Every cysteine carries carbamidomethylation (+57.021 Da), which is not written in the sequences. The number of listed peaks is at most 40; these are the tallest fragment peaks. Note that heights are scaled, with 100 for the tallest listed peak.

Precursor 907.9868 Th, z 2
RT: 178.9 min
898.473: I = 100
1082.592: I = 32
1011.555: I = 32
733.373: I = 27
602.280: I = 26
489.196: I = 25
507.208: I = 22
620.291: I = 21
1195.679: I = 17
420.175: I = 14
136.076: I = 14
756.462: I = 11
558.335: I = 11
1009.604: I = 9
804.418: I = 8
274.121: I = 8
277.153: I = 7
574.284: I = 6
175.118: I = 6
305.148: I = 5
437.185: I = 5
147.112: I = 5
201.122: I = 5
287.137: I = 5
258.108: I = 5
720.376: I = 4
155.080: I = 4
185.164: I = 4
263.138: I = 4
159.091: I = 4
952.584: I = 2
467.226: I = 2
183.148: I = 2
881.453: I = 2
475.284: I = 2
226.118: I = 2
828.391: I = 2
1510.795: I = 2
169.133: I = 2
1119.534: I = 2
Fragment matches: 175.118 = y1, 558.335 = y5, 898.473 = y8, 1011.555 = y9, 1082.592 = y10, 1195.679 = y11, 305.148 = b2, 420.175 = b3, 507.208 = b4, 620.291 = b5, 733.373 = b6, 804.418 = b7, 881.453 = y8-NH3, 287.137 = b2-H2O, 489.196 = b4-H2O, 602.280 = b5-H2O, 277.153 = a2, 201.122 = int(SL), 226.118 = int(PQ), 136.076 = imm(Y)
What it could be:
  (ac)-VYDSLLALPQDLQAAR	99%
PTMs: acetylation on the N-terminus
Elemental formula: C81H131N21O26
Calculated mass: 1813.9574 Da
Bonds covered: 9 of 15
Order not fixed by the main ion series: V1-Y2, P9-D11, L12-A15

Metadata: Taxonomy: Homo sapiens. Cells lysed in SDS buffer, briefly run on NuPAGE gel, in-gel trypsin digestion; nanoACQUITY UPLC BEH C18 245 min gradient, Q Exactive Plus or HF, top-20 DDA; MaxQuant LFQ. The sample: material: cultured cells; medium: RPMI 1640 with 10% fetal calf serum. Enzymatic digestion was performed using trypsin. For these spectra the fragmentation method was HCD.